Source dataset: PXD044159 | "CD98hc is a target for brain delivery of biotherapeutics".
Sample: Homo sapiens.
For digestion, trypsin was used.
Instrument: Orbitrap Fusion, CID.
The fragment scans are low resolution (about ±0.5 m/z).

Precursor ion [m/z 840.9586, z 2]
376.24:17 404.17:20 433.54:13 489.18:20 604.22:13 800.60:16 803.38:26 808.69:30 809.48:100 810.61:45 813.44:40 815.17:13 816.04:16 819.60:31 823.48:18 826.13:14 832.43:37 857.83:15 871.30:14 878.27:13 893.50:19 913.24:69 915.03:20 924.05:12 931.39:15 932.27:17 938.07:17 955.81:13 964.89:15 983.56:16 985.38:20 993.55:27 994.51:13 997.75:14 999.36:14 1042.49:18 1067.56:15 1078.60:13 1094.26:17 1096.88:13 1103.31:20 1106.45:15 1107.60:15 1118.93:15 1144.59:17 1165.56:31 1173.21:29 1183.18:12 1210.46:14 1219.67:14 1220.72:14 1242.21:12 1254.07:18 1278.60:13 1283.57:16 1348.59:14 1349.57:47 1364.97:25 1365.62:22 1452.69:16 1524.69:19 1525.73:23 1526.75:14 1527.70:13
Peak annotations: a2+ at 376.24, b2+ at 404.17, a3+ at 489.18, b4+ at 604.22, b7+ at 993.55, b7+ 13C at 994.51, b8+ at 1106.45, b9+ at 1219.67, b9+ 13C at 1220.72, b10+ at 1348.59, y12+ at 1364.97
Sequence: [TMT6plex]-SSISFQNIIEGTR
Est. probability: 0.98
Other candidates: -
Modified residues: a TMT 6/10/11-plex tag on the N-terminus
Calculated mass: 1679.9045 Da
Mass error: -1.1 ppm
Share of listed intensity explained: 14%
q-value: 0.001
Protein's organism: Homo sapiens
Residues whose order the peaks leave open: I3-S4, F5-N7, G11-R13